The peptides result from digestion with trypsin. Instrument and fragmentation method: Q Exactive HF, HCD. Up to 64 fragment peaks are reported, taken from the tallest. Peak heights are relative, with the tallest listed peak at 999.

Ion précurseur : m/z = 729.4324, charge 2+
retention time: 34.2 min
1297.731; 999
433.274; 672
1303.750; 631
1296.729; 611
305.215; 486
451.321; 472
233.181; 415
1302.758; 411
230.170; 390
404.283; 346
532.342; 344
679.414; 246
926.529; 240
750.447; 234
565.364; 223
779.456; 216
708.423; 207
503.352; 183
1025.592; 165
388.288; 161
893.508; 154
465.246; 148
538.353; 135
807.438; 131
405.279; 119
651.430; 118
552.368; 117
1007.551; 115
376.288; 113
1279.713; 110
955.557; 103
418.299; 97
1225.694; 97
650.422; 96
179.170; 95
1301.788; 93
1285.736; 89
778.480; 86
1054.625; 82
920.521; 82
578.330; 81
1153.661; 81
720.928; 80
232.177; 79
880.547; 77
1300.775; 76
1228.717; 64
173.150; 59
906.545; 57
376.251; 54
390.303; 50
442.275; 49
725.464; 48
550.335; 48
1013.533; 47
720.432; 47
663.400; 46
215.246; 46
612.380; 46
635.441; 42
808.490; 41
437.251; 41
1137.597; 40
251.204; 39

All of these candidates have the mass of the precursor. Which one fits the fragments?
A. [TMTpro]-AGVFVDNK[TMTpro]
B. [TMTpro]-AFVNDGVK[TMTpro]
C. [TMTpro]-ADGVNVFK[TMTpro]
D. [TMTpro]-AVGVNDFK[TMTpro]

Candidate A. Matches (b and y ions) = 12 for A, 3 for B, 3 for C and 5 for D.

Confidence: 0.99
Ions assigned:
- intact tag, 305.215
- b1+, 376.251
- a2+, 405.279
- b2+, 433.274
- y1+, 451.321
- b3+, 532.342
- y2+, 565.364
- b4+, 679.414
- prec-H2O++, 720.432
- prec-NH3++, 720.928
- b5+, 778.480
- y4+, 779.456
- b6+, 893.508
- y5+, 926.529
- b7+, 1007.551
- y6+, 1025.592